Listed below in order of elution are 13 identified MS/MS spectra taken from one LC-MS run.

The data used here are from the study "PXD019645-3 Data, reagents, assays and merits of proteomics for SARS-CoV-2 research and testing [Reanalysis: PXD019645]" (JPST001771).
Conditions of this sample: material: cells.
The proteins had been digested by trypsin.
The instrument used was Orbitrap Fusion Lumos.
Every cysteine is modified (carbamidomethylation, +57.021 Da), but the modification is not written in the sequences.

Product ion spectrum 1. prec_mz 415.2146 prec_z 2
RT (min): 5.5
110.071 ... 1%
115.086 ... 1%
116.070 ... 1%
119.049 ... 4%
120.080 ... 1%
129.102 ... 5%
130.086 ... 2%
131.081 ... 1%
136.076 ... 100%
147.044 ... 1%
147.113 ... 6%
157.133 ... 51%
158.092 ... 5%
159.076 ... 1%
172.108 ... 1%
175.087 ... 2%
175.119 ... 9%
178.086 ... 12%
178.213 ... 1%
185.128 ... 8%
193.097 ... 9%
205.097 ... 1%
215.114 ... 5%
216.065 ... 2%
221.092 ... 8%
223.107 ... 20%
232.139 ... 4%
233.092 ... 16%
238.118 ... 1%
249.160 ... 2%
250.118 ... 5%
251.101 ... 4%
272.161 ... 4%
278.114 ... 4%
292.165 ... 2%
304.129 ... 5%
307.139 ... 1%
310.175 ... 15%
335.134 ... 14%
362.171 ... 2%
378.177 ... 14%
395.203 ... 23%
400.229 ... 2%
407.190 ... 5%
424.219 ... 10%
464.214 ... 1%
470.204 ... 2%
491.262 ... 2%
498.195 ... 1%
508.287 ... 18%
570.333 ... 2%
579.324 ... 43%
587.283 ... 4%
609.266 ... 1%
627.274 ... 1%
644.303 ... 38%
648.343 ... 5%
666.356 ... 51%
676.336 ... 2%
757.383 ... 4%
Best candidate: YSAIYGR [0.99]
Identified fragments:
  136.076 Imm-Y
  666.356 y6
  157.133 int AI-CO
  579.324 y5
  395.203 y3
  223.107 a2
  508.287 y4
  233.092 b2-H2O
  378.177 y3-NH3
  193.097 int YG-CO
  175.119 y1
  221.092 int YG
  185.128 int AI
  304.129 b3-H2O
  215.114 y2-NH3
  648.343 y6-H2O
  158.092 y1-NH3
  251.101 b2
  232.139 y2
  272.161 int SAI
  491.262 y4-NH3
  131.081 int SA-CO
  159.076 int SA

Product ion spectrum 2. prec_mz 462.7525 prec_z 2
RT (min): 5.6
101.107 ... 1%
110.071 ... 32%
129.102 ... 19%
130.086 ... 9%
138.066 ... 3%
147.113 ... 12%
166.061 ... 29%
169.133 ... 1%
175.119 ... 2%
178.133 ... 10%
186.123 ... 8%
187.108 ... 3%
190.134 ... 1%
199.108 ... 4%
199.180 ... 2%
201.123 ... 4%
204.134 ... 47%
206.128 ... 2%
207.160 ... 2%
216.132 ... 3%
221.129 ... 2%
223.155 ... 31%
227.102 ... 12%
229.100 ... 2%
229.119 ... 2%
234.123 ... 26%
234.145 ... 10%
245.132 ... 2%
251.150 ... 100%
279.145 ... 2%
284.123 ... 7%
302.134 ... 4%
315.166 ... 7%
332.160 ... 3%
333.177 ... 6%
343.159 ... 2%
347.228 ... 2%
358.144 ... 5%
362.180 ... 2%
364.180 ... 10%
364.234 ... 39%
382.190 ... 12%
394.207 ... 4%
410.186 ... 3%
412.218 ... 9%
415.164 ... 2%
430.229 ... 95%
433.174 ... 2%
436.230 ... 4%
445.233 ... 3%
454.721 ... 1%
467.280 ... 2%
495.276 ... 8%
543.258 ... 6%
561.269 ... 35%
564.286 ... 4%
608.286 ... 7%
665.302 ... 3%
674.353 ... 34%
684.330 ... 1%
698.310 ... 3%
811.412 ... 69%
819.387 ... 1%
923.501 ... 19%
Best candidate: LHLMPEGK [0.99]
Identified fragments:
  251.150 b2
  430.229 y4
  811.412 y7
  204.134 y2
  364.234 b3
  561.269 y5
  674.353 y6
  110.071 Imm-H
  223.155 a2
  129.102 y1-H2O
  227.102 int PE
  382.190 int HLM
  147.113 y1
  412.218 y4-H2O
  130.086 y1-NH3
  495.276 b4
  186.123 y2-H2O
  284.123 int PEG
  315.166 y3-H2O
  333.177 y3
  543.258 y5-H2O
  358.144 int MPE
  199.108 int PE-CO
  187.108 y2-NH3
  245.132 int LM
  229.100 int MP
  415.164 int MPEG
  467.280 a4
  101.107 Imm-K

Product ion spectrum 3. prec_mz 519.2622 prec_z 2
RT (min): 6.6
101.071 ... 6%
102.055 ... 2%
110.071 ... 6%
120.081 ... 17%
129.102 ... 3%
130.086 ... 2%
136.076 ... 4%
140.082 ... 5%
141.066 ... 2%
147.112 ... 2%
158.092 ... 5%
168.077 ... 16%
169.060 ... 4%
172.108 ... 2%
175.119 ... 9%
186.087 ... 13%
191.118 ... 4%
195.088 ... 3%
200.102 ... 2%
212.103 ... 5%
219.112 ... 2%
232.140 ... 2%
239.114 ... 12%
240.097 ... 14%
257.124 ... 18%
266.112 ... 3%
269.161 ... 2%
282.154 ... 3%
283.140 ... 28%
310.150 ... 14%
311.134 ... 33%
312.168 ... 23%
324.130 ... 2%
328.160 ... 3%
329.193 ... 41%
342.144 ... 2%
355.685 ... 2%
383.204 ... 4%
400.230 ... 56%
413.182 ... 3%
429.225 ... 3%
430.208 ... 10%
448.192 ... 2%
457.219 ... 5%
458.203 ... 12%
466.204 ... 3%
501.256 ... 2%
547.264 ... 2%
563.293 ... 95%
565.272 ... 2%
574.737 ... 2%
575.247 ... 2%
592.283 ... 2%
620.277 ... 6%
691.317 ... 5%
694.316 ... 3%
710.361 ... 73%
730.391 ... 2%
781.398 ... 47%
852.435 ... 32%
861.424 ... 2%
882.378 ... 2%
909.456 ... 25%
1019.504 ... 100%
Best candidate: QGAAFYAPGR [0.99]
Identified fragments:
  563.293 y5
  710.361 y6
  400.230 y4
  781.398 y7
  329.193 y3
  311.134 b4-NH3
  852.435 y8
  909.456 y9
  312.168 y3-NH3
  257.124 b3
  120.081 Imm-F
  168.077 b2-H2O
  240.097 b3-NH3
  310.150 b4-H2O
  186.087 b2
  458.203 b5-NH3
  239.114 b3-H2O
  175.119 y1
  620.277 b6-H2O
  101.071 a1
  457.219 b5-H2O
  691.317 b7-H2O
  158.092 a2
  169.060 b2-NH3
  136.076 Imm-Y
  191.118 int AF-CO
  383.204 y4-NH3
  328.160 b4
  219.112 int AF
  232.140 y2
  355.685 y6++
  200.102 int GAA

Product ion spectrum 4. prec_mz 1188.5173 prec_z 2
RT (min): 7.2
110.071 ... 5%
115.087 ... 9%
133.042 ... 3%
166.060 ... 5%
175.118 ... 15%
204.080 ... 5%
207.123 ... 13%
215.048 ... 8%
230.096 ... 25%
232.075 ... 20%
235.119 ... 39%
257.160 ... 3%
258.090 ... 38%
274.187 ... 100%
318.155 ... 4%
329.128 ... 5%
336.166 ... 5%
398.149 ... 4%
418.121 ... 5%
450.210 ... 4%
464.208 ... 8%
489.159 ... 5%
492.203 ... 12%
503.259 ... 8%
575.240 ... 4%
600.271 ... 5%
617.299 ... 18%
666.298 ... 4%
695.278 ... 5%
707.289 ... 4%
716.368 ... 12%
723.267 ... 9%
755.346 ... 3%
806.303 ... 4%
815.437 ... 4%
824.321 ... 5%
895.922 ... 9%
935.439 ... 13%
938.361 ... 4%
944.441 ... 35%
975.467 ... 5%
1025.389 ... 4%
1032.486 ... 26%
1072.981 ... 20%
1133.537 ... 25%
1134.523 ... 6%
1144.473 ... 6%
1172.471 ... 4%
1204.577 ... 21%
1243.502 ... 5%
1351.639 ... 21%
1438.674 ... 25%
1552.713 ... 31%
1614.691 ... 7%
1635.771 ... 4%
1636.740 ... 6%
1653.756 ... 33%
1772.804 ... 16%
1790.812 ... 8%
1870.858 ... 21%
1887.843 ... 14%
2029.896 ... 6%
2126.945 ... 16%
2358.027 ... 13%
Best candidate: ACPCPHTNSFATGCVVNGGDVR [0.99]
Identified fragments:
  274.187 y2
  235.119 int PH
  258.090 int CP
  944.441 y18++
  1653.756 y16
  1552.713 y15
  1032.486 y10
  1438.674 y14
  1133.537 y11
  230.096 int CP-CO
  1204.577 y12
  1351.639 y13
  1870.858 y18-NH3
  232.075 b2
  1072.981 y20++
  617.299 y6
  2126.945 y20-H2O
  1772.804 y17-H2O
  175.118 y1
  207.123 int PH-CO
  935.439 y18-H2O++
  492.203 int PCPH
  716.368 y7
  895.922 y17++
  723.267 b6
  503.259 y5
  1790.812 y17
  2029.896 y19-H2O
  1144.473 y21-NH3++
  1636.740 y16-NH3
  489.159 b4
  204.080 a2
  1243.502 b11
  695.278 a6
  824.321 b7
  329.128 b3
  418.121 int CPC
  110.071 Imm-H
  600.271 y6-NH3
  975.467 y9
  336.166 int PHT
  1635.771 y16-H2O
  1025.389 b9
  815.437 y8
  806.303 b7-H2O
  318.155 int PHT-H2O
  1172.471 b10
  707.289 int PCPHTN
  450.210 int PHTN
  938.361 b8
  133.042 Imm-C(cam)
  257.160 y2-NH3

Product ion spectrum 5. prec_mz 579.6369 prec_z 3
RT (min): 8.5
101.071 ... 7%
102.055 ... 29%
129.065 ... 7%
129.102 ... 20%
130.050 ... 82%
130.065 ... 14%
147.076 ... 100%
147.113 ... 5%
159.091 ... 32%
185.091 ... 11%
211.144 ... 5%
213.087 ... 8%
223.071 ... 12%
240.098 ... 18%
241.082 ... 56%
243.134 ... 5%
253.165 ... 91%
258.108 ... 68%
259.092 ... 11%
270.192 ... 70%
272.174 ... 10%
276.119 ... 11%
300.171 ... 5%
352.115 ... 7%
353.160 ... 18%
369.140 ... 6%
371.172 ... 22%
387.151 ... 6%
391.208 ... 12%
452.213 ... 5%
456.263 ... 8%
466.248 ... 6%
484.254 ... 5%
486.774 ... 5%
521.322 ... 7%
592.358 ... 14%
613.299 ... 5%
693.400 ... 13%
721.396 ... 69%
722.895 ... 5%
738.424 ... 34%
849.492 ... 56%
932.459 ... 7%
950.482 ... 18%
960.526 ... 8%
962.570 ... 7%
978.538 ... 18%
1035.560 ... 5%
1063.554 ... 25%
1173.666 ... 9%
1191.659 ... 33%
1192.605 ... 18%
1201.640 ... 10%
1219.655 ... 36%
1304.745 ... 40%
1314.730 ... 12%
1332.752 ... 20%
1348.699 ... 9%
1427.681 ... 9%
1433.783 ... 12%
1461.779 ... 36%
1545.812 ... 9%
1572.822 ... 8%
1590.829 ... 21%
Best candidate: LRPPGAEKPSWLEEQ [0.99]
Identified fragments:
  147.076 y1
  253.165 b2-NH3
  130.050 y1-NH3
  270.192 b2
  721.396 b7
  258.108 y2-H2O
  849.492 b8
  1304.745 a12
  1461.779 b13
  1219.655 b11
  1191.659 a11
  159.091 Imm-W
  102.055 Imm-E
  371.172 int PSW
  1590.829 b14
  1332.752 b12
  353.160 int PSW-H2O
  592.358 b6
  693.400 a7
  1433.783 a13
  1314.730 b12-H2O
  276.119 y2
  259.092 y2-NH3
  185.091 int PS
  1201.640 b11-H2O
  272.174 int WL-CO
  1572.822 b14-H2O
  129.065 y1-H2O
  101.071 Imm-Q
  521.322 b5
  387.151 y3-H2O
  484.254 int PSWL
  452.213 int PPGAE
  243.134 int LE
  300.171 int WL
  613.299 int PSWLE

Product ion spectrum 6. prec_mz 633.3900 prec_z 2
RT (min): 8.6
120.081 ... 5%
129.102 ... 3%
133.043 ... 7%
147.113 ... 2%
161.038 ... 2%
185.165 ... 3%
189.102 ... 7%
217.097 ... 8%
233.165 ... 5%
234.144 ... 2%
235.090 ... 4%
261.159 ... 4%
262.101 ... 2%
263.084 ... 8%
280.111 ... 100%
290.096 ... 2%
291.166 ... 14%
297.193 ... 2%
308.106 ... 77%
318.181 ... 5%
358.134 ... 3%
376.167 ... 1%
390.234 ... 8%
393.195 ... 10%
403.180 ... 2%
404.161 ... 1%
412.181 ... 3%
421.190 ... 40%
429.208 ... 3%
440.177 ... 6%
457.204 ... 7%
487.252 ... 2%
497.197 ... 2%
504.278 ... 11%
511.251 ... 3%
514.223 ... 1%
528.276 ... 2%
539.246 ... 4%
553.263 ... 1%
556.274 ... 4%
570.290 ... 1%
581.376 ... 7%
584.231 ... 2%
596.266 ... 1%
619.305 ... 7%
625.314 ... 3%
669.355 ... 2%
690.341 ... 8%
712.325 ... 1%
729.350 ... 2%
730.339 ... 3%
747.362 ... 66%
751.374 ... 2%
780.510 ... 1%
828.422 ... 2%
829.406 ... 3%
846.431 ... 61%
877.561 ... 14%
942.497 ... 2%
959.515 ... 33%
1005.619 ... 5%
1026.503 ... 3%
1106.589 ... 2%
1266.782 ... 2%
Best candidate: FLGAPAKPPLVR [0.90]
Identified fragments:
  877.561 y8
  581.376 y5
  120.081 Imm-F
  233.165 a2
  1005.619 y10
  318.181 b3
  261.159 b2
  780.510 y7

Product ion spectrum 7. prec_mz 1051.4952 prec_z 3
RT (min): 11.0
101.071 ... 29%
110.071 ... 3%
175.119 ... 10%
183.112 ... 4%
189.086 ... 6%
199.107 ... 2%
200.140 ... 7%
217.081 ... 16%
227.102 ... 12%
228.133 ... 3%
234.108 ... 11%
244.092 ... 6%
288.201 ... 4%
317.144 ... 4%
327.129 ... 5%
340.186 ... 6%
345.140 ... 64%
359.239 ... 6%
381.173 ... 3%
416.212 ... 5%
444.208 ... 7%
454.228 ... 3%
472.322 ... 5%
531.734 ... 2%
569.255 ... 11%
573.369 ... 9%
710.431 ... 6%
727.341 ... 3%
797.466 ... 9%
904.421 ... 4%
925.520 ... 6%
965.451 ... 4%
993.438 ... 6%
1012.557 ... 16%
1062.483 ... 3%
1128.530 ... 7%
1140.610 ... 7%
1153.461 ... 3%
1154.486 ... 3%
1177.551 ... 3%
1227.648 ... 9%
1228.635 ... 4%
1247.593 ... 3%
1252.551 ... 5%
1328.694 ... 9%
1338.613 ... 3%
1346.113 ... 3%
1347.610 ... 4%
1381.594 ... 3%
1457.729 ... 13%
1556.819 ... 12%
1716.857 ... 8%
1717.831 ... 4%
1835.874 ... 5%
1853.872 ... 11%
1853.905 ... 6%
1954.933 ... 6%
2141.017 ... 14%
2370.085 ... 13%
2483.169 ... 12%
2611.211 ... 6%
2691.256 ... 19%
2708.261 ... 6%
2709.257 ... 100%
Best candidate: TDQVPEINDWTHCVETSQSQSHTLAIR [0.99]
Identified fragments:
  2709.257 y23
  345.140 b3
  101.071 Imm-Q
  2691.256 y23-H2O
  217.081 b2
  1012.557 y9
  2141.017 y18
  2370.085 y20
  1457.729 y13
  227.102 int PE
  1556.819 y14
  2483.169 y21
  569.255 int PEIND
  175.119 y1
  797.466 y7
  1227.648 y11
  1328.694 y12
  573.369 y5
  1716.857 y15
  1140.610 y10
  200.140 int QV-CO
  444.208 b4
  1128.530 y19++
  710.431 y6
  359.239 y3
  244.092 int DQ
  1853.905 y16
  925.520 y8
  189.086 a2
  1954.933 y17
  340.186 int PEI
  472.322 y4
  1835.874 y16-H2O
  327.129 b3-H2O
  416.212 a4
  317.144 a3
  288.201 y2
  454.228 int QVPE
  1346.113 y23-H2O++
  228.133 int QV
  110.071 Imm-H
  1062.483 y18-NH3++
  199.107 int PE-CO

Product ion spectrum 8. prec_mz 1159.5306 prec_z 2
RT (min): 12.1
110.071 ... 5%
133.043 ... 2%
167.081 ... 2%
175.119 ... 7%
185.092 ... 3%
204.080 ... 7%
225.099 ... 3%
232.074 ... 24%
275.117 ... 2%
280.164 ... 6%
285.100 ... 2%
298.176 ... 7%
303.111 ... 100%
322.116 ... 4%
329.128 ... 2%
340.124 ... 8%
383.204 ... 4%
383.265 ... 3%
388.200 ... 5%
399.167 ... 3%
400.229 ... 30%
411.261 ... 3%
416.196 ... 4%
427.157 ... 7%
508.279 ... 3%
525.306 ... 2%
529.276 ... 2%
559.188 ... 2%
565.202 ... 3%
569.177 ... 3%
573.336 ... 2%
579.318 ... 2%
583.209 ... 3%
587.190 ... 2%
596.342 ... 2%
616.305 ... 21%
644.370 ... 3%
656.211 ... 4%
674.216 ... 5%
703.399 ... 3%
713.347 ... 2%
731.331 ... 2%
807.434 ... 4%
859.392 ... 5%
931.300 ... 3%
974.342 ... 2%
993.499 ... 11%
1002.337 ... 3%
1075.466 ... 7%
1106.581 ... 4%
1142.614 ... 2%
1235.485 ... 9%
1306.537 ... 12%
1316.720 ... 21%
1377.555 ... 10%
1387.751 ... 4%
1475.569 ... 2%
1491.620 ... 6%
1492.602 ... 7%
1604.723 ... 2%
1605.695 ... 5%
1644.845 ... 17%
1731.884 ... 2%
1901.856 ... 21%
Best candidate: SDHSCSPCAPIIGEYAGEVLR [0.99]
Identified fragments:
  1316.720 y12
  1644.845 y15
  993.499 y9
  340.124 b3
  175.119 y1
  427.157 b4
  674.216 b6
  110.071 Imm-H
  807.434 y7
  1106.581 y10
  322.116 b3-H2O
  656.211 b6-H2O
  1387.751 y13
  1002.337 b9
  569.177 b5-H2O
  931.300 b8
  644.370 y6
  1731.884 y16
  587.190 b5
  329.128 int PCA
  573.336 y5
  974.342 a9
  133.043 Imm-C(cam)
  559.188 a5

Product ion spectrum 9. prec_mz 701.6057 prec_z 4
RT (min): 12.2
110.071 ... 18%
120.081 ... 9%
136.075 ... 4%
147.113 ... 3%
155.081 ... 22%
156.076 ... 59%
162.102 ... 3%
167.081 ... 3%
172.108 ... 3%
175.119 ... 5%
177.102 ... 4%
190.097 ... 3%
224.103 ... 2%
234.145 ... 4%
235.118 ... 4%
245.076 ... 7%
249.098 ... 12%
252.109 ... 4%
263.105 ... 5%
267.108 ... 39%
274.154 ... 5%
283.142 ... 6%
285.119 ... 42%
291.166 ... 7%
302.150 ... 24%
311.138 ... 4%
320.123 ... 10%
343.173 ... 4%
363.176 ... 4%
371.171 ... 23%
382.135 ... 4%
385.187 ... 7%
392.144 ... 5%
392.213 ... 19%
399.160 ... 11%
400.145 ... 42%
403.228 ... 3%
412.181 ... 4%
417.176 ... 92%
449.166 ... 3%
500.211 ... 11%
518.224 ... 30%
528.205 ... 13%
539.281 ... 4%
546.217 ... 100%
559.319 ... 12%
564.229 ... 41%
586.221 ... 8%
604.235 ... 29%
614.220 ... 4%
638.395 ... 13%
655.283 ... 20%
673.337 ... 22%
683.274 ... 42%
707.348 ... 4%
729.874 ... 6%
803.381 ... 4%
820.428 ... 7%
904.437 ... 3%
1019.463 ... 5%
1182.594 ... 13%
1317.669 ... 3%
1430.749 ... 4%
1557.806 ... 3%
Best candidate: HNGIDGLIPHQYIVVQDTEDGVVER [0.90]
Identified fragments:
  673.337 b12++
  110.071 Imm-H
  1182.594 b11
  559.319 y5
  820.428 b8
  729.874 b13++
  1019.463 y9
  175.119 y1
  707.348 b7
  136.075 Imm-Y
  252.109 b2
  803.381 y7
  403.228 y3
  1557.806 b14
  904.437 y8

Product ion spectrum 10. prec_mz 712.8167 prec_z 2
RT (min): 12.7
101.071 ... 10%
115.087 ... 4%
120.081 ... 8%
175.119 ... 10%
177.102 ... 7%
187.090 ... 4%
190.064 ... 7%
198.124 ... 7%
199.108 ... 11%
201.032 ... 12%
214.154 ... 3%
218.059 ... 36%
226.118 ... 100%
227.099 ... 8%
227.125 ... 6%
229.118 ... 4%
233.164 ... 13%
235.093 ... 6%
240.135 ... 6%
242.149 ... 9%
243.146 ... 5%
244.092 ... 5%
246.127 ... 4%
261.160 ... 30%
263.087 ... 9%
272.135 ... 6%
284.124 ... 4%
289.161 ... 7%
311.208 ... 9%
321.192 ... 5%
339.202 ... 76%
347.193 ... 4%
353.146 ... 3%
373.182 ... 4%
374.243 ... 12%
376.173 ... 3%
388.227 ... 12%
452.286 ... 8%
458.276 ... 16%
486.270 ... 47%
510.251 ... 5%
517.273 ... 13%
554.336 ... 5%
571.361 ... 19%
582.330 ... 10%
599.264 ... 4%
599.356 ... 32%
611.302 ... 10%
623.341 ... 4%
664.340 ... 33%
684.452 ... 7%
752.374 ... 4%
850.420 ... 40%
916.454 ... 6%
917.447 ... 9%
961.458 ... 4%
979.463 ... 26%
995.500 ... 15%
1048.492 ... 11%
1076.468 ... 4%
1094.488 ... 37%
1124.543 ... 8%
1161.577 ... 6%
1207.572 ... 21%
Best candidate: GCIDEWFEVNR [0.99]
Identified fragments:
  850.420 y6
  1094.488 y8
  218.059 b2
  664.340 y5
  979.463 y7
  1207.572 y9
  517.273 y4
  388.227 y3
  175.119 y1
  120.081 Imm-F
  190.064 a2
  289.161 y2
  272.135 y2-NH3
  961.458 y7-H2O
  1076.468 y8-H2O

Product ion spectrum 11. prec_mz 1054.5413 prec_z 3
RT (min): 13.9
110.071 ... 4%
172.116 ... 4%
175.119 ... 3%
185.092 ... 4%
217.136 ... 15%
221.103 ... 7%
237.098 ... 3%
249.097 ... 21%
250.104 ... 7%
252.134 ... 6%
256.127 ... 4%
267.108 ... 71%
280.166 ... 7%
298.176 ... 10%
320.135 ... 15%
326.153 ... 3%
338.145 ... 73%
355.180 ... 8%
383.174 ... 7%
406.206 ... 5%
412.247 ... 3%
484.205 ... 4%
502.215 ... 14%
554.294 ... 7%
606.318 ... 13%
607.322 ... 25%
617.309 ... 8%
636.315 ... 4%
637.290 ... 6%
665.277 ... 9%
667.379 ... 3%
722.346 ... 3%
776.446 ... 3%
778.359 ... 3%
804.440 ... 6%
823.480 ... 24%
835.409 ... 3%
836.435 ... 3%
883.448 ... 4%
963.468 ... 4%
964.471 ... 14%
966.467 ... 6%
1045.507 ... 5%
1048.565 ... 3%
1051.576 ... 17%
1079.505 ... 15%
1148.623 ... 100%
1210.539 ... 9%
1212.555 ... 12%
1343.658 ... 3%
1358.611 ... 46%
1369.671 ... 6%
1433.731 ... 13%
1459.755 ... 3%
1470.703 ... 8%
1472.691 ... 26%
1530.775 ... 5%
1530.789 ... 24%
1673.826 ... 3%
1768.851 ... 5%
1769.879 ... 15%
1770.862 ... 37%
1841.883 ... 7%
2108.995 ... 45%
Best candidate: MIPTVAANIHPSGSGPTPPGMPPMPGNILGPR [0.90]
Identified fragments:
  1148.623 y11
  823.480 y8
  1530.789 y15
  1051.576 y10
  217.136 a2
  1433.731 b15
  298.176 int PTV
  383.174 int PPGM
  280.166 int PTV-H2O
  554.294 int PTVAAN
  252.134 int PPG
  1530.775 b16
  110.071 Imm-H
  175.119 y1
  326.153 int MPP
  1048.565 b10
  412.247 y8++

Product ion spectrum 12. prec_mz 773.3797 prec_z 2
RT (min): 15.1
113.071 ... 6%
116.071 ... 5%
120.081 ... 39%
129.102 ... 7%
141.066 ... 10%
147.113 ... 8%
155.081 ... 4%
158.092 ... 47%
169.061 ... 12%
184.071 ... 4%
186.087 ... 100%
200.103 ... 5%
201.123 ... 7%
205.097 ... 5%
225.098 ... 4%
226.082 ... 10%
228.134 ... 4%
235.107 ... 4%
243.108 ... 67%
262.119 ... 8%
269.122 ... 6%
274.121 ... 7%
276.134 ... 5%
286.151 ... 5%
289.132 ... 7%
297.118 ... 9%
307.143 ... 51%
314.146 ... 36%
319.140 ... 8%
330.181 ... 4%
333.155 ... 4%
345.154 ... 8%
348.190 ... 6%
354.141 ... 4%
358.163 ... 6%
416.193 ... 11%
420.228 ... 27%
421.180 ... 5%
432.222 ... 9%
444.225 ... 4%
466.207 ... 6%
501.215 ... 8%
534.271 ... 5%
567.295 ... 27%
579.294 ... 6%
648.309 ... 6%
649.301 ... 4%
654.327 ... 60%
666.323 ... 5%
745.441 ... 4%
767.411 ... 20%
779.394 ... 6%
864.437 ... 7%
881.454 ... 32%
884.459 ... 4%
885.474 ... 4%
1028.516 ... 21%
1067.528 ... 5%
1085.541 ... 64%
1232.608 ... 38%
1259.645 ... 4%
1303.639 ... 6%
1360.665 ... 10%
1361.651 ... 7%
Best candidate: NAGAFGFNISFLCK [0.99]
Identified fragments:
  186.087 b2
  243.108 b3
  1085.541 y9
  654.327 y5
  307.143 y2
  158.092 a2
  120.081 Imm-F
  1232.608 y10
  314.146 b4
  881.454 y7
  420.228 y3
  567.295 y4
  1028.516 y8
  767.411 y6
  169.061 b2-NH3
  1360.665 y12
  226.082 b3-NH3
  297.118 b4-NH3
  432.222 y7-H2O++
  147.113 y1
  319.140 int GFN
  262.119 int FN
  274.121 int LC
  289.132 y2-H2O
  201.123 int IS
  129.102 y1-H2O
  1303.639 y11
  348.190 int ISF
  466.207 int FGFN
  1067.528 y9-H2O
  534.271 y9-H2O++
  276.134 int GAF
  205.097 int FG
  200.103 int AGA
  286.151 a4
  228.134 int NI
  333.155 int GAFG
  235.107 int SF
  330.181 int ISF-H2O
  225.098 b3-H2O

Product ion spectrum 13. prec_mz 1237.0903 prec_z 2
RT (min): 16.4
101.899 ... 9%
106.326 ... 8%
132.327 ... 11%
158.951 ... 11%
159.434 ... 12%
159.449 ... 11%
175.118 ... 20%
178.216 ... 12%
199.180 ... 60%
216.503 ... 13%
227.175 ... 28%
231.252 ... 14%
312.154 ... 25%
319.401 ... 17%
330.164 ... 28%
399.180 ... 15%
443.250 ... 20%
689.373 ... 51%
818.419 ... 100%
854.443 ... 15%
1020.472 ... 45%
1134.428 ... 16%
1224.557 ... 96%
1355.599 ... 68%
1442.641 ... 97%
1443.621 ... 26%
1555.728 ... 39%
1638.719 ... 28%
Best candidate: LIESLSQM[Oxidation]LSMGFSDEGGWLTR [0.90]
Identified fragments:
  818.419 y7
  1442.641 y13
  1224.557 y11
  1355.599 y12
  199.180 a2
  689.373 y6
  1020.472 y9
  1555.728 y14
  1638.719 b15-NH3
  330.164 int IES
  227.175 b2
  312.154 int IES-H2O
  175.118 y1
  443.250 b4